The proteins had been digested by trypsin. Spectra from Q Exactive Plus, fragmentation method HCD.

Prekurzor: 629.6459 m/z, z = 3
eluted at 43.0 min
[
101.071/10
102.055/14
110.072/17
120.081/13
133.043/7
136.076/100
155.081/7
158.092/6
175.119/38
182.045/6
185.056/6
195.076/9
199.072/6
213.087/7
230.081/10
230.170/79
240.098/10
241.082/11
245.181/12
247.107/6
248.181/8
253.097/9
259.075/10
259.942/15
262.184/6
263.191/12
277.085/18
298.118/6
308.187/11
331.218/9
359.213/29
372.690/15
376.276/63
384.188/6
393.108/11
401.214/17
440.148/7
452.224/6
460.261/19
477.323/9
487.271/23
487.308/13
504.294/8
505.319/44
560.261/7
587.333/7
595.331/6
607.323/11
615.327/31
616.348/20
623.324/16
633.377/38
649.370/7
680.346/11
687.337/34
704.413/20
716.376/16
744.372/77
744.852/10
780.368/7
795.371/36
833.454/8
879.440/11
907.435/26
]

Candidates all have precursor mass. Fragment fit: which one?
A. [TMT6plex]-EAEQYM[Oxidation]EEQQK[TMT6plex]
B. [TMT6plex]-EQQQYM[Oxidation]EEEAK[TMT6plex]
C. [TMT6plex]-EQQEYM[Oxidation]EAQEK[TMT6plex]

C, sequence [TMT6plex]-EQQEYM[Oxidation]EAQEK[TMT6plex].

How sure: 0.99
Explained peaks: {"y1": 376.276, "y2": 505.319, "y3": 633.377, "y4": 704.413, "y5": 833.454, "b1": 359.213, "b2": 487.271, "b3": 615.327, "b4": 744.372, "b5": 907.435, "y2-H2O": 487.308, "y3-NH3": 616.348, "y3-H2O++": 308.187, "a1": 331.218, "a3": 587.333, "a4": 716.376, "a5": 879.440, "M[Oxidation]E-H2O internal": 259.075, "M[Oxidation]E internal": 277.085, "EYM[Oxidation] internal": 440.148, "imm Q": 101.071, "imm E": 102.055, "imm Y": 136.076, "tag ion": 230.170}